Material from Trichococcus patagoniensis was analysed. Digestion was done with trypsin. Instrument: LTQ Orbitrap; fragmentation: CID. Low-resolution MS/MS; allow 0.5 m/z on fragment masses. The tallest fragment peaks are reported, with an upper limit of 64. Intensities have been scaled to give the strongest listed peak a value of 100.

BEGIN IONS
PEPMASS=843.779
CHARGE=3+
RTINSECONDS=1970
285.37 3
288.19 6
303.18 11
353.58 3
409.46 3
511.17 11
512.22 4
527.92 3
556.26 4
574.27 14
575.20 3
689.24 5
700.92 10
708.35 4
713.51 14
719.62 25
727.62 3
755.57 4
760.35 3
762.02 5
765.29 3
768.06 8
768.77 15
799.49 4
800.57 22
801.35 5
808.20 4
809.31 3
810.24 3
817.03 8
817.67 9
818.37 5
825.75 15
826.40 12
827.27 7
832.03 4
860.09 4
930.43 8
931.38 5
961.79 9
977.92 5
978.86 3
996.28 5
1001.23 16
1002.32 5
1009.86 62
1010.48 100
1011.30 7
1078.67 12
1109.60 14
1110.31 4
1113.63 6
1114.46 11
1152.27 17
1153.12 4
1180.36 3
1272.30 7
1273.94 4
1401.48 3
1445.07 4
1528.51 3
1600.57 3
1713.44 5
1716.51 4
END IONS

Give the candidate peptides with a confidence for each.
#1 LIFHPTTGEIYGAQAIGADGVDKR (very strong, 99%)

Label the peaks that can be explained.
1010.48 [y20++], 719.62 [y21+++], 800.57 [b15++], 1152.27 [y22++], 1001.23 [y10 or y20-H2O++], 768.77 [y22+++], 574.27 [y5], 713.51 [y21-H2O+++], 1109.60 [b10], 1078.67 [y21++], 303.18 [y2], 1114.46 [b22++], 511.17 [b4], 700.92 [b13++], 961.79 [y19++], 930.43 [y9], 996.28 [b9], 931.38 [y9 M+1], 689.24 [y6], 512.22 [b4 M+1], 832.03 [y16++], 556.26 [y5-H2O], 799.49 [y8-H2O], 760.35 [y7], 575.20 [y5 M+1], 810.24 [b7]

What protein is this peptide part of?
NADPH-dependent 2,4-dienoyl-CoA reductase/sulfur reductase-like enzyme (C8U37_10398, A0A2T5IPG5), residues 377 to 400.

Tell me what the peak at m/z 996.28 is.
For m/z 996.28, the assignment is b9: the first 9 residues (LIFHPTTGE), charge 1+.

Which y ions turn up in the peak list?
y2, y5, y6, y7, y9, y16, y19, y20, y21 and y22.